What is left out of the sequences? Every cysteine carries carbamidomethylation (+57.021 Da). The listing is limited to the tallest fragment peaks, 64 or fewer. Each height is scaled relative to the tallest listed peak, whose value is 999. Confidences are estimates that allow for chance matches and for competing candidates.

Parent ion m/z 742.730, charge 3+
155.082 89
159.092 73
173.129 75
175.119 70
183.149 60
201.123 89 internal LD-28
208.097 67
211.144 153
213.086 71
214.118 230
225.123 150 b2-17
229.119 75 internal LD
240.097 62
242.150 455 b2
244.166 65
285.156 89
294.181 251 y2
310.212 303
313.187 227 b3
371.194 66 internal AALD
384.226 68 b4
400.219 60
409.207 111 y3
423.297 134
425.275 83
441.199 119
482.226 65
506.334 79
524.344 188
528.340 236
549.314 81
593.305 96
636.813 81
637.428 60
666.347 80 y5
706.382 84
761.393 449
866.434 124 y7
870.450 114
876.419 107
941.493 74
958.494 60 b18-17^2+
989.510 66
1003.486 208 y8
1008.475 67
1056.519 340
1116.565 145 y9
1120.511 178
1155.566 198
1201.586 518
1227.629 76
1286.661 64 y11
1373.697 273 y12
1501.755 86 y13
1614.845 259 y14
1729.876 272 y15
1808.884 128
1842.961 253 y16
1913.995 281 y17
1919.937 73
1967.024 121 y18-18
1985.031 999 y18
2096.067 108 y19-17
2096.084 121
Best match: LQAALDLQSGILHAEEKDFK, 0.99
Share of listed intensity explained: 48%
Source protein: PCI domain-containing protein (NEMVEDRAFT_v1g219029, A7SXG5)
Position in protein: 202-221
Residues whose order the peaks leave open: L1-Q2, G10-I11, A14-E15, E16-K17, F19-K20

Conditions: The sample is from Nematostella vectensis. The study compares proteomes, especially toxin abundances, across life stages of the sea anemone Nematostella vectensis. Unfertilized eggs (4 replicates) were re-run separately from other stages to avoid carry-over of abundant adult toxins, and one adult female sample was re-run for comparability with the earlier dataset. The peptides come from proteins digested with trypsin. For these measurements the instrument was Q Exactive. Processing: isotope clusters collapsed and converted to charge 1; other peaks left as measured.